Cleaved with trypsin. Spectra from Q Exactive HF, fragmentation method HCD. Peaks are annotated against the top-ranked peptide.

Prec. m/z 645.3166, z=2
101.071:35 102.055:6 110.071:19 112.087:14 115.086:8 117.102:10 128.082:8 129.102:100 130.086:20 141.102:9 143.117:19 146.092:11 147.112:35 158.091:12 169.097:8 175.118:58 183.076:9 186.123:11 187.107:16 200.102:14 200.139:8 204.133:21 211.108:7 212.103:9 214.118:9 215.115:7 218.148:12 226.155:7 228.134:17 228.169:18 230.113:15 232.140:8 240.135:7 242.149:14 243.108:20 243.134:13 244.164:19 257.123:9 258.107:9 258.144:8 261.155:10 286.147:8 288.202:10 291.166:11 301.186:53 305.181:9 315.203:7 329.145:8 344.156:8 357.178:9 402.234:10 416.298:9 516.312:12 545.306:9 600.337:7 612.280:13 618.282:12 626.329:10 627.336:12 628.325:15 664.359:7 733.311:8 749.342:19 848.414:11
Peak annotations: 175.118 [y1 +R] | 612.280 [y6] | 749.342 [y7 +H] | 848.414 [y8 +V] | 243.134 [b2 +IE] | 158.091 [y1-NH3] | 286.147 [y2-H2O] | 101.071 [imm Q] | 102.055 [imm E] | 110.071 [imm H] | 112.087 [imm R-NH3]
Potential peptides: {"IEAQVHGGGHER": "90%"}
PTMs: none
Elemental formula: C53H84N20O18
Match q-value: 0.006
Observed mass: 1288.619 Da